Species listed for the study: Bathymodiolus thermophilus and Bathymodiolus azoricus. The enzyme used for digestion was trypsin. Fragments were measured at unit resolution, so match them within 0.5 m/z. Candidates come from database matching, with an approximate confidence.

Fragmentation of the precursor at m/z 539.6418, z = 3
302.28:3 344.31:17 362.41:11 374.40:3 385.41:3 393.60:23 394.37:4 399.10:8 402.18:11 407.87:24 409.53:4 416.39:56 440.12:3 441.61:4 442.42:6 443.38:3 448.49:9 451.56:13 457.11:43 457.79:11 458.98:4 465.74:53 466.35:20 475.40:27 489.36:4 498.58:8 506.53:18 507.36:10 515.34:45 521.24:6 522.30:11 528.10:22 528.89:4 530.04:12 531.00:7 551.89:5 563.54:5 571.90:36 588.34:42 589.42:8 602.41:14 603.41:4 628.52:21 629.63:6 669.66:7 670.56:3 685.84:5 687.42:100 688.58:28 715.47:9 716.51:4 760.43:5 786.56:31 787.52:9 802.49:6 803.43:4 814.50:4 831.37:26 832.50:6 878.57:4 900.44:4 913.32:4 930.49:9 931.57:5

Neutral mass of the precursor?
With 1.00728 as the proton mass, (m/z − 1.00728) × 3 = 1615.904 Da.

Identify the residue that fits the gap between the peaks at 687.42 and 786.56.
Delta = 99.14; match: valine (V) (residue mass 99.07).

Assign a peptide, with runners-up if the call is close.
IRFDNNAVVLLNTK
Probability: 99%
Competing matches: n/a

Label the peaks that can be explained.
344.31 (y6++ or y3-H2O); 362.41 (y3); 393.60 (y7++); 416.39 (b7++); 465.74 (b8++); 475.40 (y4); 506.53 (b9-H2O++); 515.34 (b9++); 571.90 (b10++); 588.34 (y5); 589.42 (y5 M+1); 628.52 (b11++); 687.42 (y6); 688.58 (y6 M+1); 760.43 (b6); 786.56 (y7); 787.52 (y7 M+1); 831.37 (b7); 832.50 (b7 M+1); 930.49 (b8); 931.57 (b8 M+1)